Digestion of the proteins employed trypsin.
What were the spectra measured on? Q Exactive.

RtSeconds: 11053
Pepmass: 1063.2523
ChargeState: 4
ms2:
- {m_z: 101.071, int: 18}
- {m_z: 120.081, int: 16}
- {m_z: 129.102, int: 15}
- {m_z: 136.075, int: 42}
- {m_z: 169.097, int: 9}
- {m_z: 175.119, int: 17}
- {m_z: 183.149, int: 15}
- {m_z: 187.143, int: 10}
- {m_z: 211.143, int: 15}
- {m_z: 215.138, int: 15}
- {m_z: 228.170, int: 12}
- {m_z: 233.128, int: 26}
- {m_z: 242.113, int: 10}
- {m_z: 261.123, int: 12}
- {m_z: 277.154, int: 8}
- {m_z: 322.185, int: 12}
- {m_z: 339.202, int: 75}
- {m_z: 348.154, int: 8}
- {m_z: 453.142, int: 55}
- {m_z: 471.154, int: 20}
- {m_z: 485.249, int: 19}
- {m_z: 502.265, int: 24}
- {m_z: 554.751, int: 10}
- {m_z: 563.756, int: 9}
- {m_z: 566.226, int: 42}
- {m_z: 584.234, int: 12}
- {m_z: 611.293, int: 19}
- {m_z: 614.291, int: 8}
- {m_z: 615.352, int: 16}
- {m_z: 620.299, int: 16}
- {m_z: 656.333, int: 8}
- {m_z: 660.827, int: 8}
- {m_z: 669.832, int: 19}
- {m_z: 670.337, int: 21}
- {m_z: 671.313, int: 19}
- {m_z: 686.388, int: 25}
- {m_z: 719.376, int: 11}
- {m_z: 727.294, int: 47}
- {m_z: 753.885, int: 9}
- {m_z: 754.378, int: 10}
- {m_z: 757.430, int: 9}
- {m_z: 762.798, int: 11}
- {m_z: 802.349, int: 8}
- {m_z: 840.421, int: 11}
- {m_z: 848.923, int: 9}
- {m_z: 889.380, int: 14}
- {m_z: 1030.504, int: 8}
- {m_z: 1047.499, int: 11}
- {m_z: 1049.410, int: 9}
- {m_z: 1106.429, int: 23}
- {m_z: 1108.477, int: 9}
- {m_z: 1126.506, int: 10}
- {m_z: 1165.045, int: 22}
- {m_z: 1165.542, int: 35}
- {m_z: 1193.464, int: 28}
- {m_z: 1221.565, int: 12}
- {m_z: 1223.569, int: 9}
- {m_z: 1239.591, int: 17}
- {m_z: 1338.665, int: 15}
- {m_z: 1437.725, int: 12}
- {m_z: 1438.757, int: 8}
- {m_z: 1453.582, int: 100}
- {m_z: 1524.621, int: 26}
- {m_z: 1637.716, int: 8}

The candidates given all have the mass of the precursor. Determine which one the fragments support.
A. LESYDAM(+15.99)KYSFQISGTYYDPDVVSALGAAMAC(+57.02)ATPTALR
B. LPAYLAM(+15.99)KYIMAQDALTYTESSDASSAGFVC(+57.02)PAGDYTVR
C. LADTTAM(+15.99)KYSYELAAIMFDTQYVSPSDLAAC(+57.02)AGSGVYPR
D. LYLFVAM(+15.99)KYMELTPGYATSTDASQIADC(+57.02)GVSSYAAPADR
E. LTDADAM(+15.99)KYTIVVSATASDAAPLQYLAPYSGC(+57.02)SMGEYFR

E
Matches (b and y ions) = 1 for A, 6 for B, 1 for C, 2 for D and 23 for E.

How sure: 0.99
Marked peaks: 175.119 -> y1 +R; 322.185 -> y2 +F; 485.249 -> y3 +Y; 614.291 -> y4 +E; 671.313 -> y5 +G; 802.349 -> y6 +M; 889.380 -> y7 +S; 1049.410 -> y8 +C(+57.02); 1106.429 -> y9 +G; 1193.464 -> y10 +S; 1453.582 -> y12 +PY; 727.294 -> y12^2; 1524.621 -> y13 +A; 1637.716 -> y14 +L; 215.138 -> b2 +LT; 1126.506 -> b10; 563.756 -> b10^2; 1239.591 -> b11 +I; 620.299 -> b11^2; 1338.665 -> b12 +V; 669.832 -> b12^2; 1437.725 -> b13 +V; 848.923 -> b16^2 +SAT; 554.751 -> b10-18^2; 611.293 -> b11-18^2; 660.827 -> b12-18^2; 753.885 -> b14-18^2; 1047.499 -> b21-18^2; 187.143 -> a2; 169.097 -> int. AP; 183.149 -> int. PL-28; 211.143 -> int. PL; 233.128 -> int. PY-28; 261.123 -> int. PY; 277.154 -> int. YL; 339.202 -> int. PLQ; 348.154 -> int. PYS; 502.265 -> int. PLQY; 615.352 -> int. PLQYL; 686.388 -> int. PLQYLA; 101.071 -> Imm-Q; 120.081 -> Imm-F; 136.075 -> Imm-Y; 670.337 -> b12^2+i